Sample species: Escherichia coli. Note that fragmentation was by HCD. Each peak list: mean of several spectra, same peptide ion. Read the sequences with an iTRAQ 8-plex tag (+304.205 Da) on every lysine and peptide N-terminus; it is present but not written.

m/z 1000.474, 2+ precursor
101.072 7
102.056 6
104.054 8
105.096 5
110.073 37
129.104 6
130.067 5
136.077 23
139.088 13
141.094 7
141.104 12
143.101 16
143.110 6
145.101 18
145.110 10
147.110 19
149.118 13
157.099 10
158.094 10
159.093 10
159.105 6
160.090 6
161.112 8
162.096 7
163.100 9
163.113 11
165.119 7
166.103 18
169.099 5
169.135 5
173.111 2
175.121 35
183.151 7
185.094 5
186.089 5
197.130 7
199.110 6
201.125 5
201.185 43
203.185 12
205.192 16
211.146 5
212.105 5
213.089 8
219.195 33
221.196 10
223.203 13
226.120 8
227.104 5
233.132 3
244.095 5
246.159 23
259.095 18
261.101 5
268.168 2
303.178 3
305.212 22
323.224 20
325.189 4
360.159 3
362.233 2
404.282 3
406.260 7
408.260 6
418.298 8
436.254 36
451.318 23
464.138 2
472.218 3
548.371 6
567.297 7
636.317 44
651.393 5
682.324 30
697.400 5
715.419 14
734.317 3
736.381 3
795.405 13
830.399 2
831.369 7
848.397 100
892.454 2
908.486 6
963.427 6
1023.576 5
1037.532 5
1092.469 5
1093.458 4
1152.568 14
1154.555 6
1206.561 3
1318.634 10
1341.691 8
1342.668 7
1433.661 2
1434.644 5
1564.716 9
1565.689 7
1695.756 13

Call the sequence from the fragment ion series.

The neutral mass calculated from the precursor m/z 1000.474 and charge 2+ is 1998.933 Da.

y series read C-terminus first; origin at water plus a proton (19.018):
y1 175.121: +156.103 = R
y2 246.159: +71.038 = A
y(n) 636.317: +390.158 = a gap, not read here
y(n) 848.397: +212.080 = maybe D + P; order not shown
y(n) 963.427: +115.030 = D
y(n) 1092.469: +129.042 = E
y(n) 1318.634: +226.165 = perhaps L/I + L/I
y(n) 1433.661: +115.027 = D
y(n) 1564.716: +131.055 = M
Last y ion to whole peptide (MH+): 435.22 = M with the terminal +304.21

b series (read from the N-terminus; start 1.007, a proton):
b1 436.254: +435.247 = M with the terminal +304.21
b2 567.297: +131.043 = M
b3 682.324: +115.027 = D
b4 795.405: +113.081 = L/I
b5 908.486: +113.081 = L/I
b6 1037.532: +129.046 = E
b7 1152.568: +115.036 = D

The steps fix MMDLLED[212.080][390.158]AR, where a mass stands for residues that they leave open. Each L may be isoleucine.

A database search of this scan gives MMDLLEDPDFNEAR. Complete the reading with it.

The gap of 212.080 is PD, calculated 212.080.
The gap of 390.158 is FNE, calculated 390.154.
Total: 1998.933 Da calculated, 1998.933 Da from the precursor.

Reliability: 0.99
What each peak is:
* 102.056 = Imm-E
* 104.054 = Imm-M
* 158.094 = y1-NH3
* 175.121 = y1
* 246.159 = y2
* 305.212 = intact tag
* 360.159 = int MDL
* 408.260 = a1
* 436.254 = b1
* 472.218 = y4-NH3
* 567.297 = b2
* 636.317 = y5
* 682.324 = b3
* 734.317 = y6-NH3
* 795.405 = b4
* 830.399 = y7-H2O
* 831.369 = y7-NH3
* 848.397 = y7
* 908.486 = b5
* 963.427 = y8
* 1037.532 = b6
* 1092.469 = y9
* 1093.458 = y9 isotope
* 1152.568 = b7
* 1318.634 = y11
* 1433.661 = y12
* 1564.716 = y13